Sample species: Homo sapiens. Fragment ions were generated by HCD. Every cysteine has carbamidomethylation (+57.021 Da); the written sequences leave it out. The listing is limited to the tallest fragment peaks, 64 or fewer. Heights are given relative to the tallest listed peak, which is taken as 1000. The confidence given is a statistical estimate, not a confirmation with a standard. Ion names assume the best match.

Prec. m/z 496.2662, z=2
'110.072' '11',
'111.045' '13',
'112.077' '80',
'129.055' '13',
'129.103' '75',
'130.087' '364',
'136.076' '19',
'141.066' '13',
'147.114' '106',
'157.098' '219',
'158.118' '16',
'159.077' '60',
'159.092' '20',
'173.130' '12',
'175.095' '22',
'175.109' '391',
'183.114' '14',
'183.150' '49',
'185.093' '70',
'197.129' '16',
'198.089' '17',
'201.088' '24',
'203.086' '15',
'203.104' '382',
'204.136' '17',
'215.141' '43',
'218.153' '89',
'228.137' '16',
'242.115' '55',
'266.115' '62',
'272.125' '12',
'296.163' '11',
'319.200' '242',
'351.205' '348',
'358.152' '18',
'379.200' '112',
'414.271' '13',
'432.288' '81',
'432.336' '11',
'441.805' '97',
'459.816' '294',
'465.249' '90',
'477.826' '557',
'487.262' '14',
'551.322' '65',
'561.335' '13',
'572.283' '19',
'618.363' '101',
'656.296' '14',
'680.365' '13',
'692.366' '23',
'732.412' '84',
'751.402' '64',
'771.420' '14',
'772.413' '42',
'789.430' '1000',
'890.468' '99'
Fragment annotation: 147.11 (y1 +K), 218.15 (y2 +A), 319.20 (y3 +T), 432.29 (y4 +L), 618.36 (y5 +W), 732.41 (y6 +N), 789.43 (y7 +G), 890.47 (y8 +T), 203.10 (b2 +TT), 129.10 (y1-H2O), 130.09 (y1-NH3), 414.27 (y4-H2O), 771.42 (y7-H2O), 772.41 (y7-NH3), 185.09 (b2-H2O), 242.12 (b3-H2O), 656.30 (b6-NH3), 175.11 (a2), 487.26 (p-H2O^2+), 141.07 (int(TG-H2O)), 159.08 (int(TG)), 197.13 (int(LT-H2O)), 215.14 (int(LT)), 358.15 (int(GNW)), 159.09 (imm(W))
Peptide call: TTGNWLTAK
Certainty: near certain, 99%
Chemical formula: C44H70N12O14; Calculated mass: 990.5134 Da; Intensity explained: 59%; Source protein: Homeobox protein Hox-C10 (HOXC10, Q9NYD6); Residues: 258-266; Protein's organism: Homo sapiens